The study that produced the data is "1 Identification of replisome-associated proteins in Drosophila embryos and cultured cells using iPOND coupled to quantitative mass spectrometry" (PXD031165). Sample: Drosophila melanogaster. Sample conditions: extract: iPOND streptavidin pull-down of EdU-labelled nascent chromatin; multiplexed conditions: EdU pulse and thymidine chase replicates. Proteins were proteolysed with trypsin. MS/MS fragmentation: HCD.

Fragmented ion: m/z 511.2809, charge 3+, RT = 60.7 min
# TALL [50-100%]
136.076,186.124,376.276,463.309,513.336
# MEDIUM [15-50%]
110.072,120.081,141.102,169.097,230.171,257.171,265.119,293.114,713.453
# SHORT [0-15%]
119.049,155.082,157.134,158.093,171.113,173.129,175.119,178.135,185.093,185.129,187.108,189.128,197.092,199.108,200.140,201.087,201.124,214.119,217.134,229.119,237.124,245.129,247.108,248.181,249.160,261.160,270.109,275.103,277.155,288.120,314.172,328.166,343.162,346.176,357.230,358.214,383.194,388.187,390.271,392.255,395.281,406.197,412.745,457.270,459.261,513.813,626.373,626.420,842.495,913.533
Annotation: 376.28 y1 +K(+229.16) | 513.34 y2 +H | 257.17 y2^2 | 626.42 y3 +I | 713.45 y4 +S | 357.23 y4^2 | 842.50 y5 +E | 913.53 y6 +A | 457.27 y6^2 | 513.81 y7^2 +L | 214.12 b2 +NV | 343.16 b3 +E | 412.75 y5-H2O^2 | 197.09 b2-NH3 | 186.12 a2 | 157.13 int(LA-CO) | 173.13 int(SI-CO) | 185.13 int(LA) | 201.09 int(AE) | 201.12 int(SI) | 229.12 int(VE) | 249.16 int(YL-CO) | 265.12 int(EY-CO) | 270.11 int(AES-H2O) | 275.10 int(EY-H2O) | 277.16 int(YL) | 288.12 int(AES) | 293.11 int(EY) | 314.17 int(LAE) | 388.19 int(EYL-H2O) | 406.20 int(EYL) | 110.07 imm. H | 136.08 imm. Y | 230.17 whole tag
Proposed peptide: NVEYLAESIHK(+229.16)
ID confidence: high
Modified residues: a TMT 6/10/11-plex tag on K11
Molecular formula: C66[13C]4H111N16[15N]O21
Theoretical neutral mass: 1530.8245 Da
Intensity explained: 67%
Precursor neutral mass: 1530.821 Da
Residues the ladder does not order: N1-V2